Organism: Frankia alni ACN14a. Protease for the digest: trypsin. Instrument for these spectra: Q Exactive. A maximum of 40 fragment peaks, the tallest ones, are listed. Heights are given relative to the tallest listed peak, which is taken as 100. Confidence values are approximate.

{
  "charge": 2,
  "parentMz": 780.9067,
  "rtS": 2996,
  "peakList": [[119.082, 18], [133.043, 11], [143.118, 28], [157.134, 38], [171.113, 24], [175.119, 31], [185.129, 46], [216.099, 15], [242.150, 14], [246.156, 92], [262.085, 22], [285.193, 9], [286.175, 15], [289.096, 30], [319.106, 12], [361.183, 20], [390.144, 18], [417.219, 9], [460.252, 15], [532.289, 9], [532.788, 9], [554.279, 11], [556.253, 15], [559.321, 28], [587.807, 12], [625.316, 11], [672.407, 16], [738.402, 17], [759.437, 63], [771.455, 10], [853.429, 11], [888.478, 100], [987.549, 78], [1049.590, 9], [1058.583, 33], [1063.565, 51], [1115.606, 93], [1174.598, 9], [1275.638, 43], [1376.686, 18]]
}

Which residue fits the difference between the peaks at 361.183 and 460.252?
A difference of 99.069 is observed; it matches valine (V), residue mass 99.068.

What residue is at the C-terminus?
Arginine, R.

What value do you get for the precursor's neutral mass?
Take the m/z, subtract 1.00728, multiply what remains by 2, and you get 1559.799 Da.

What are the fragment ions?
175.119 = y1; 246.156 = y2; 361.183 = y3; 460.252 = y4; 559.321 = y5; 672.407 = y6; 759.437 = y7; 888.478 = y8; 987.549 = y9; 1058.583 = y10; 1115.606 = y11; 1275.638 = y12; 1376.686 = y13; 185.129 = b2; 286.175 = b3; 556.253 = b6-H2O; 157.134 = a2; 262.085 = int(TC[Carbamidomethyl]); 289.096 = int(C[Carbamidomethyl]GA); 319.106 = int(TC[Carbamidomethyl]G); 390.144 = int(TC[Carbamidomethyl]GA); 133.043 = imm C(cam)

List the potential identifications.
ALTC[Carbamidomethyl]GAVESIVVDAR (99%)
Likely co-fragmented peptide: AVTNYDAEGLIQPIDIAHGQGR [z=3] - 171.113 = b2; 417.219 = y4; 554.279 = y5; 625.316 = y6; 738.402 = y7; 853.429 = y8; 1063.565 = y10